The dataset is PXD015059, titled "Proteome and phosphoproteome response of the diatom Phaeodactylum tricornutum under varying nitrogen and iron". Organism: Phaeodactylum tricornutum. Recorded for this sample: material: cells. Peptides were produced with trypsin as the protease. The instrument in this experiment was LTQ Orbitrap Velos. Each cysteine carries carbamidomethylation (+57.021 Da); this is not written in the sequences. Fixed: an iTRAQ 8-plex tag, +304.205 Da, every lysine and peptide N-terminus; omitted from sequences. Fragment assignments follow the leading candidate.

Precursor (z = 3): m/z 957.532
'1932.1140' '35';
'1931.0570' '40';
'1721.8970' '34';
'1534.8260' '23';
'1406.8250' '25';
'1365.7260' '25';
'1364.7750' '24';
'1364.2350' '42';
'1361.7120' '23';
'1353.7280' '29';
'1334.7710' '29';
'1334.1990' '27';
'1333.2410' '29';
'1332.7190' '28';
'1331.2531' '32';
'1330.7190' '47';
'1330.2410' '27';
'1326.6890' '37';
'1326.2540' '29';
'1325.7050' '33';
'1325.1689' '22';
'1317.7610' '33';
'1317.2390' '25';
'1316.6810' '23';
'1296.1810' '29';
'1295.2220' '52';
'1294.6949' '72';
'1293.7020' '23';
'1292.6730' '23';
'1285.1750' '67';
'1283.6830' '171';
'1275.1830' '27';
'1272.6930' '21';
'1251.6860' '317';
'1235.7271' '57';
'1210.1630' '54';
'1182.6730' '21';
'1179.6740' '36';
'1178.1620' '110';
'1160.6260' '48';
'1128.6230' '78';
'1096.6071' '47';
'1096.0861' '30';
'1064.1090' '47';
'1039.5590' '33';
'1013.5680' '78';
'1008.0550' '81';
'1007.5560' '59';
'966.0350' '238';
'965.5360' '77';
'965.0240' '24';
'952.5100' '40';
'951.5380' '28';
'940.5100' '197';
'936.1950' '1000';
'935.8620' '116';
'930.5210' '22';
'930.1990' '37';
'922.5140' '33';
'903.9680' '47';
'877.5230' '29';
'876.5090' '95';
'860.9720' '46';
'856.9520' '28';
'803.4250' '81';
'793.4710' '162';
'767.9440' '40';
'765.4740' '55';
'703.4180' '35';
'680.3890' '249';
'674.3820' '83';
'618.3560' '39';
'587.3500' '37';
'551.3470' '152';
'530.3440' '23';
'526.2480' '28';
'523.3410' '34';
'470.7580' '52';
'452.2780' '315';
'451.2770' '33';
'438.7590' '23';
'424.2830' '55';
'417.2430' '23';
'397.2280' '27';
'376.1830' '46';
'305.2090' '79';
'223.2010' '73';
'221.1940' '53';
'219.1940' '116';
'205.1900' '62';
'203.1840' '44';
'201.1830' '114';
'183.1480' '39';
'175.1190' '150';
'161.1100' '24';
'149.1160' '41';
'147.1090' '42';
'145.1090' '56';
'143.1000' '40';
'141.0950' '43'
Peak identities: 175.1190: y1 | 417.2430: y3 | 587.3500: y5 | 674.3820: y6 | 803.4250: y7 | 1235.7271: y8 | 618.3560: y8^2 | 1334.7710: y9 | 703.4180: y10^2 | 767.9440: y11^2 | 860.9720: y13^2 | 1931.0570: y15 | 966.0350: y15^2 | 1039.5590: y16^2 | 1096.0861: y17^2 | 1160.6260: y18^2 | 1210.1630: y19^2 | 452.2780: b1 | 551.3470: b2 | 680.3890: b3 | 793.4710: b4 | 940.5100: b5 | 1317.7610: y9-NH3 | 1007.5560: y16-CH4SO^2 | 1128.6230: y18-CH4SO^2 | 1178.1620: y19-CH4SO^2 | 876.5090: b5-CH4SO | 922.5140: b5-H2O | 424.2830: a1 | 936.1950: parent-CH4SO^3 | 951.5380: parent-H2O^3 | 526.2480: int PLGEE | 1008.0550: y16-CH4SO^2 iso1
Peptide candidates:
1. FVEIM(+15.99)PLGEEAVKESGLLER 99%
Calculated monoisotopic mass: 2869.5721 Da; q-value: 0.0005; Taxon: Phaeodactylum tricornutum; Order not shown by the fragments: P6-L7, G8-E9, G16-L17, L18-E19